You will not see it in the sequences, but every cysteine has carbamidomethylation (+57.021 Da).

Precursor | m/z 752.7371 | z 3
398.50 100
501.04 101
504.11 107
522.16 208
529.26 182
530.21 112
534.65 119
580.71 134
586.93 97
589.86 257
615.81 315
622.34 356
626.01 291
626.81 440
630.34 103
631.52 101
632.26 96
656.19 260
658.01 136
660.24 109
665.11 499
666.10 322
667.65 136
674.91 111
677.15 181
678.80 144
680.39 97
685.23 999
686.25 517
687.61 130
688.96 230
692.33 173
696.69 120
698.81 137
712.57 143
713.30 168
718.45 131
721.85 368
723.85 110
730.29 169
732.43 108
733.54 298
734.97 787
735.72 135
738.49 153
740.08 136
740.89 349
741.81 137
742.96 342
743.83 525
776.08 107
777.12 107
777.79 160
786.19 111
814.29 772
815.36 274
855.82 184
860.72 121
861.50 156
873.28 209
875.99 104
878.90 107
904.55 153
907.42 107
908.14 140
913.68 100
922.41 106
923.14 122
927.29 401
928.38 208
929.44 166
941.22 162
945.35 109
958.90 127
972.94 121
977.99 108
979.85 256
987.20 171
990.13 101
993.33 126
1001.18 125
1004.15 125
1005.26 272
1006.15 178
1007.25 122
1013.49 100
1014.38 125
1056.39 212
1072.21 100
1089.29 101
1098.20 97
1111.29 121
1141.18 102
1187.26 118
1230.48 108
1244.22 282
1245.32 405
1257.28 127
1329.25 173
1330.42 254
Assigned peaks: 501.04 (y4); 685.23 (y6 +PS); 814.29 (y7 +E); 927.29 (y8 +I); 626.81 (y11^2+ +PQV); 740.89 (y13^2+ +QT); 776.08 (b6); 1005.26 (b8 +QT); 1230.48 (b10 +PQ); 615.81 (b10^2+); 665.11 (b11^2+ +V); 721.85 (b12^2+ +I); 786.19 (b13^2+ +E); 878.90 (y15^2+ or b15^2+); 686.25 (y6 isotope); 815.36 (y7 isotope); 928.38 (y8 isotope); 1006.15 (b8 isotope)
Best candidate: SLLWEM[Oxidation]QTPQVIEPSLLQK (confidence 98%)
Monoisotopic mass: 2255.1872 Da
Precursor mass error: +1.0 ppm
Backbone bonds with an ion: 7 of 18
Protein's organism: Ceratopteris richardii
Precursor neutral mass: 2255.189 Da
Residues the ladder does not order: S1-M6, Q7-T8, P9-Q10, P14-S15, L16-K19

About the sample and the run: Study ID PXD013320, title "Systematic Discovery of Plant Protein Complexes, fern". Origin (species): Ceratopteris richardii. Conditions of this sample: run type: fraction series; material: frond extract; extract: native extract, size exclusion chromatography. The digestion used trypsin. The data come from Orbitrap Fusion. The fragment scans are low resolution (about ±0.5 m/z).